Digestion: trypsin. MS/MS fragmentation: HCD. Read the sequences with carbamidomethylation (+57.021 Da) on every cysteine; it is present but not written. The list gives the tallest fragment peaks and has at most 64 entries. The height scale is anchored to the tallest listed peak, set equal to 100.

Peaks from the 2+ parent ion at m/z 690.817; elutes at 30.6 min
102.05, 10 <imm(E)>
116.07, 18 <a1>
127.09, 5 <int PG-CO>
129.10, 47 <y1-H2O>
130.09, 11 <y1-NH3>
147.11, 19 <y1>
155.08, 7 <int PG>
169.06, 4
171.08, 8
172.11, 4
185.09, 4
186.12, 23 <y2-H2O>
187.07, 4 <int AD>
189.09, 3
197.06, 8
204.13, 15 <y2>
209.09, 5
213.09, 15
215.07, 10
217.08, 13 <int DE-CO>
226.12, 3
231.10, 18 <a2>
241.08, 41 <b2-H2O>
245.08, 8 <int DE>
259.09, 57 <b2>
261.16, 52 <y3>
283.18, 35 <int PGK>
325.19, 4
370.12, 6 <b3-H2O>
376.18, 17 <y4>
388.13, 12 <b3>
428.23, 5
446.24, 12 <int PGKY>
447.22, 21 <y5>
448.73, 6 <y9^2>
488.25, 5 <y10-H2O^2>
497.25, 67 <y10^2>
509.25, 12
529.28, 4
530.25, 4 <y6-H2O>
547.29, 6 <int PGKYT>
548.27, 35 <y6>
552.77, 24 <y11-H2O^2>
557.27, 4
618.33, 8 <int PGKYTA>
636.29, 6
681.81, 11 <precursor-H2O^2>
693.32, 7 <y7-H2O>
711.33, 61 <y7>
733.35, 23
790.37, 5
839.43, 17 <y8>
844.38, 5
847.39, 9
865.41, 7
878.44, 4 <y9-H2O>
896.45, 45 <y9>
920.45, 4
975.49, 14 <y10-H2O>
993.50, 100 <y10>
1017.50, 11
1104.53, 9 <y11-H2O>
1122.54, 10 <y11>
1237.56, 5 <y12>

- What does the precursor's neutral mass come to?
  1379.619 Da, calculated as (m/z − 1.00728) × 2.

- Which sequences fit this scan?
  [Acetyl]-TDEPGKYTADGGK [very strong, 99%]